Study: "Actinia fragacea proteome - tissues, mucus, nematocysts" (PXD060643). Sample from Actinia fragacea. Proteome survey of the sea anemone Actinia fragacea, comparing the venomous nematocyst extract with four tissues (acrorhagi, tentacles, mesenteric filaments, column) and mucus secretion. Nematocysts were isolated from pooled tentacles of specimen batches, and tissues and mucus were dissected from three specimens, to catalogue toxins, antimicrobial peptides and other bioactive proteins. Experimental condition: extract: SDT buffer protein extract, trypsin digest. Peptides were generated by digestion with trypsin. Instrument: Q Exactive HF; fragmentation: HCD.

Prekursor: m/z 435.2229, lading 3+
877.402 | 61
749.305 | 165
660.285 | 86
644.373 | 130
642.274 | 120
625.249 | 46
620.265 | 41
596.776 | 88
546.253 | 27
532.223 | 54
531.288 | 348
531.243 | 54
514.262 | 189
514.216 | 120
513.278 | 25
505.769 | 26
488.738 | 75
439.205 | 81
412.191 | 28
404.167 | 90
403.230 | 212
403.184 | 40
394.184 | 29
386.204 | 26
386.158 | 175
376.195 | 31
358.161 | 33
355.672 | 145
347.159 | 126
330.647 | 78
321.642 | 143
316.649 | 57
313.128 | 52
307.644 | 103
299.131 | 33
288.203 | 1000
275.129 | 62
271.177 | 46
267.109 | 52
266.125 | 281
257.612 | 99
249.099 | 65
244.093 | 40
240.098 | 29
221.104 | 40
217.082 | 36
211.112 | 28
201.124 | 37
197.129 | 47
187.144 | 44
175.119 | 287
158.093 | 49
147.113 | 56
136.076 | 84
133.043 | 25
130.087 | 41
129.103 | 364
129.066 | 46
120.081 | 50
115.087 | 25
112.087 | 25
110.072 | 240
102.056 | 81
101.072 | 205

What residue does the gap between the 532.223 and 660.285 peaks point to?
Taking the difference yields 128.062, in agreement with glutamine (Q), residue mass 128.059.

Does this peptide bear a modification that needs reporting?
No, none to report.

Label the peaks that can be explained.
- imm(Q), 101.072
- a_1, 102.056
- imm(H), 110.072
- imm(R-17), 112.087
- y_1-17, 158.093
- y_1, 175.119
- internal QD, 244.093
- b_2-18, 249.099
- b_4-18^2, 257.612
- internal HQ, 266.125
- b_2, 267.109
- y_2-17, 271.177
- y_2, 288.203
- b_5-18^2, 321.642
- b_5^2, 330.647
- b_3-18, 386.158
- y_3-17, 386.204
- internal HQQ, 394.184
- internal HHQ, 403.184
- y_3, 403.230
- b_3, 404.167
- y_4-18, 513.278
- b_4-18, 514.216
- y_4-17, 514.262
- internal HHQQ, 531.243
- y_4, 531.288
- b_4, 532.223
- b_5-18, 642.274
- y_5, 644.373
- b_5, 660.285

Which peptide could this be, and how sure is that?
EHHQQLQDIR, confident, 99%